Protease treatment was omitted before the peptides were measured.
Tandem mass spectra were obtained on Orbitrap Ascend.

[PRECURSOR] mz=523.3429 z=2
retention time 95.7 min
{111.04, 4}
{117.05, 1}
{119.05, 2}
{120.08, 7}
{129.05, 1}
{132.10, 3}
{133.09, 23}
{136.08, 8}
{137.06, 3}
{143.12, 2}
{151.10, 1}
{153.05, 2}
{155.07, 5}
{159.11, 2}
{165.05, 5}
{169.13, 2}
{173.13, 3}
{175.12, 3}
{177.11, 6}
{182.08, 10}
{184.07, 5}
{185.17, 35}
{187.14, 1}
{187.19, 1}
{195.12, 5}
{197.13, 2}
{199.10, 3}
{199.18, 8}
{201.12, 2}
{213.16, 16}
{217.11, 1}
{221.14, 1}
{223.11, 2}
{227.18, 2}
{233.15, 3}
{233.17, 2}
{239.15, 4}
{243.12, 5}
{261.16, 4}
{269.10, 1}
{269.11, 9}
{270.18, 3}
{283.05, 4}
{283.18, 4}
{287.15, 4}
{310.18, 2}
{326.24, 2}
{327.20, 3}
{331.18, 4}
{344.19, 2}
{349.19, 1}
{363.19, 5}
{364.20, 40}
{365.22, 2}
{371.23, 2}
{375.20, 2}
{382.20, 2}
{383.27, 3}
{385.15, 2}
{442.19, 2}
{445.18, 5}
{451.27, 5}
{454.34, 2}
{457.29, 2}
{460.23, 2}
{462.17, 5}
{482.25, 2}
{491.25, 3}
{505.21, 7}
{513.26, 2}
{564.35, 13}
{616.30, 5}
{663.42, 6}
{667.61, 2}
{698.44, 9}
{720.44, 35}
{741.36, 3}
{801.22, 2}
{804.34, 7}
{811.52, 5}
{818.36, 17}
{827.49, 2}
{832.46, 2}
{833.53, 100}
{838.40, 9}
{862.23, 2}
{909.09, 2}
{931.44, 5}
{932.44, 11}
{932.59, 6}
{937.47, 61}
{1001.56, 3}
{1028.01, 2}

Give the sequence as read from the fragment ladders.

Neutral precursor mass: 1044.671 Da, from m/z 523.3429 at charge 2+.

y fragments, read from the C-terminus, starting with one water and one proton (19.018):
y1 175.12: +156.10 = R
y3 451.27: +276.15 = maybe L/I + Y; order not shown
y4 564.35: +113.08 = L/I
y5 663.42: +99.07 = V
y6 720.44: +57.02 = G
y7 833.53: +113.09 = L/I
y8 932.59: +99.06 = V
Gap between the last y ion and the whole peptide (MH+): 113.09 = L/I

Beginning at a proton (1.007), read the b ions from the N-terminus:
b2 213.16: +212.15 = maybe L/I + V; order not shown
b3 326.24: +113.08 = L/I
b4 383.27: +57.03 = G

Result: LVLGVL[276.15]R, incomplete where a mass is shown. L is written for L/I.

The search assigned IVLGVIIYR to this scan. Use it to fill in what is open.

- IY: calculated 276.147, observed 276.15
Peptide mass: 1044.670 Da (calculated).

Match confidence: 0.99
Assigned peaks: 136.08: imm. Y, 175.12: y1, 185.17: a2, 213.16: b2, 270.18: int(VLG), 326.24: b3, 383.27: b4, 451.27: y3, 564.35: y4, 663.42: y5, 720.44: y6, 833.53: y7, 932.59: y8